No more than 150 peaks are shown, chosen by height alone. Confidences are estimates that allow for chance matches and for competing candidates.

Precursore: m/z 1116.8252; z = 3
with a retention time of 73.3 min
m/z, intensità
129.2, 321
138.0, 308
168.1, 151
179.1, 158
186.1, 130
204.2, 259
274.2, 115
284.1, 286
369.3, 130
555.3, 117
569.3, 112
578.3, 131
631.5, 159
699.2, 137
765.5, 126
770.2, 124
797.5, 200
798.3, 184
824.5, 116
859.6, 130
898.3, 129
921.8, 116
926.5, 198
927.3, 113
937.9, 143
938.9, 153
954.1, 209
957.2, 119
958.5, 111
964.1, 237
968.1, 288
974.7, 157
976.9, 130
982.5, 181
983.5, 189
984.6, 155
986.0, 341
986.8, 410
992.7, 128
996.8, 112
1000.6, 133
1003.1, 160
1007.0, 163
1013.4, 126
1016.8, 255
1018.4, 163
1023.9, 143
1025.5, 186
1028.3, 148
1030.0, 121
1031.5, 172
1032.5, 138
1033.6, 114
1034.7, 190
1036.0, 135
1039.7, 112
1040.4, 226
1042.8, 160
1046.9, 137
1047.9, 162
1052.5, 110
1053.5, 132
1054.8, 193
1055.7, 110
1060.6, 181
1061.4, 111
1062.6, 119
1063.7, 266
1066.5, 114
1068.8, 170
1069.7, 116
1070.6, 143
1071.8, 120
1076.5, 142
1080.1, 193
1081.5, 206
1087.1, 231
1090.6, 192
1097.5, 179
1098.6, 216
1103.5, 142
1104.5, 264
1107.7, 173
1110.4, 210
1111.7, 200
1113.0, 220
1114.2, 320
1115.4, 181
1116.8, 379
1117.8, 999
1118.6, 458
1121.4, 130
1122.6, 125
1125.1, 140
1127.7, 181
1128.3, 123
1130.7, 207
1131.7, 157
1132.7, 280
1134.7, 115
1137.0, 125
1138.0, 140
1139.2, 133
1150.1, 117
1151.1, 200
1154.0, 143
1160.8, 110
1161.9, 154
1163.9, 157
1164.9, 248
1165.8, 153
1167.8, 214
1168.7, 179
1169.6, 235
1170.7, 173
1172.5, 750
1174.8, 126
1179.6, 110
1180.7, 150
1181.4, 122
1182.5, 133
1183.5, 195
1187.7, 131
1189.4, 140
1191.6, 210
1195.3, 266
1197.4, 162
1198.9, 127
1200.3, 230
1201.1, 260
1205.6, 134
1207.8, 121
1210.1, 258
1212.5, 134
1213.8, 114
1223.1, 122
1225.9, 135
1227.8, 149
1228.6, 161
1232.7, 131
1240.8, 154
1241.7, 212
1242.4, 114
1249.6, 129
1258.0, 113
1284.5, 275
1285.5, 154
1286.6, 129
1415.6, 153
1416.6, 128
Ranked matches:
1. SHC(+57.02)IAEVENDEMPADLPSLAADFVESKDVC(+57.02) (uncertain, 60%)
2. something else (uncertain, 40%)
Observed mass: 3347.454 Da
Peak identities:
179.1: y1
983.5: y8
1098.6: y9
1169.6: y10
1097.5: y20²⁺
569.3: b5
797.5: b7
926.5: b8
1040.4: b9
1284.5: b11
1415.6: b12
1090.6: b20²⁺
1183.5: b22²⁺
927.3: b8 13C
1170.7: y10 13C
1285.5: b11 13C
1416.6: b12 13C

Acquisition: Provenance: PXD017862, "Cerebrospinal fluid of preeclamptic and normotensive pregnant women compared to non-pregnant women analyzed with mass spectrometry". Source organism: Homo sapiens. CSF (1 mL) taken before anesthetic administration, centrifuged within one hour, stored at -80 °C; label-free LC-MS/MS on an Orbitrap Fusion Lumos. Recorded for this sample: material: cerebrospinal fluid. Protein digestion was performed with trypsin. Mass spectrometer: Orbitrap Fusion Lumos. Fragmentation method: HCD. Low-resolution MS/MS; allow 0.5 m/z on fragment masses.